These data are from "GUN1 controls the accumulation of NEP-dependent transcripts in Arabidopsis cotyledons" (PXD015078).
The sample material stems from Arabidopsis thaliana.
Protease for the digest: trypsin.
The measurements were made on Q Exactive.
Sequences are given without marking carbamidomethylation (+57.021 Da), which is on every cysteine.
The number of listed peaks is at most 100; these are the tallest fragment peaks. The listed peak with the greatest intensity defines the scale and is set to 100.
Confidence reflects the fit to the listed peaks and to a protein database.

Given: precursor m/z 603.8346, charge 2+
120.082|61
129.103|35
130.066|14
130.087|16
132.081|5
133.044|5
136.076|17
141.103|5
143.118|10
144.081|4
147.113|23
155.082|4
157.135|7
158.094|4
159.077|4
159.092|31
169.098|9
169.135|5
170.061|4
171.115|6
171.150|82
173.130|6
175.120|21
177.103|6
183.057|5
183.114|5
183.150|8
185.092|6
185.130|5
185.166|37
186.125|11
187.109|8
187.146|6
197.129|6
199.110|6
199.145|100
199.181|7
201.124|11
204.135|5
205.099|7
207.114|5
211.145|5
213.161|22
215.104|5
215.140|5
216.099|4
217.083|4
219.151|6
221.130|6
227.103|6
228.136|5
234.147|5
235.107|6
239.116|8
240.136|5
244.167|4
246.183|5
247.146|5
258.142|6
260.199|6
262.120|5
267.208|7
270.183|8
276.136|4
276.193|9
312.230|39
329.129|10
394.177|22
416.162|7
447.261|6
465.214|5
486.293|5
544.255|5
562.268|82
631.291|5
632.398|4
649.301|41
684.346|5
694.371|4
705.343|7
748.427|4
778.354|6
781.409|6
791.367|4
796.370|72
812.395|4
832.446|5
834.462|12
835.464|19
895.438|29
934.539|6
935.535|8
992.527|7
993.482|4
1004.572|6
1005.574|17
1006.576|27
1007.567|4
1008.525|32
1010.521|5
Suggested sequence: VVLVFSPACSK
Confidence in the match: very strong, 99%
Modified residues: only the fixed ones | Calculated mass: 1205.6478 Da | Observed mass: 1205.655 Da | Order not fixed by the main ion series: none
Peak assignments: 120.082: imm F, 129.103: y(1)-H2O, 130.087: y(1)-NH3, 133.044: imm C(cam), 141.103: internal PA-CO, 147.113: y(1), 169.098: internal PA, 171.150: a(2), 185.092: internal SP, 185.166: internal VL-CO, 199.145: b(2), 207.114: internal FS-CO, 213.161: internal VL, 219.151: internal VF-CO, 234.147: y(2), 235.107: internal FS, 247.146: internal VF, 312.230: b(3), 329.129: internal PAC, 394.177: y(3), 416.162: internal SPAC, 447.261: internal LVFS, 465.214: y(4), 544.255: y(5)-H2O, 562.268: y(5), 631.291: y(6)-H2O, 649.301: y(6), 778.354: y(7)-H2O, 796.370: y(7), 895.438: y(8), 1008.525: y(9)